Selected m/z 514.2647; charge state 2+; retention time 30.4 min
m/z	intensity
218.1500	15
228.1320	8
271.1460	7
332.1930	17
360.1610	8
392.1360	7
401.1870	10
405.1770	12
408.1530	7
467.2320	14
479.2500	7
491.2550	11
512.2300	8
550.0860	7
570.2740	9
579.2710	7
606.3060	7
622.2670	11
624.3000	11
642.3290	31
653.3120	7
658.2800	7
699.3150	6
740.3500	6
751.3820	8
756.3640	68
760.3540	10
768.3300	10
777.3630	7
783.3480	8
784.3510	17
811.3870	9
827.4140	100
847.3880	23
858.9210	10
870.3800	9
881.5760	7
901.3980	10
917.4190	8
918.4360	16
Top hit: SIANYFNAK, probability 0.99
Mods: none
Molecular formula: C47H70N12O14
Theoretical neutral mass: 1026.5134 Da
Mass error: +1.4 ppm
Share of listed intensity explained: 41%
Taxon: Flavobacterium johnsoniae
Measured neutral mass: 1026.515 Da
Order not shown by the fragments: S1-I2, Y5-F6, A8-K9
Marked peaks: 218.1500 (y2) | 332.1930 (y3) | 642.3290 (y5) | 756.3640 (y6) | 827.4140 (y7)

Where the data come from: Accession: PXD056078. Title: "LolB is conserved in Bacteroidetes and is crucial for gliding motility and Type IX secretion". Taxon: Flavobacterium johnsoniae. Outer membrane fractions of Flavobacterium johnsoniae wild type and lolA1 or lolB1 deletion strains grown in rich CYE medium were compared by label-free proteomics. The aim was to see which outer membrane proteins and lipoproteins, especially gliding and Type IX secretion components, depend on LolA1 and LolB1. Protease used: trypsin. Spectra were acquired on timsTOF Pro.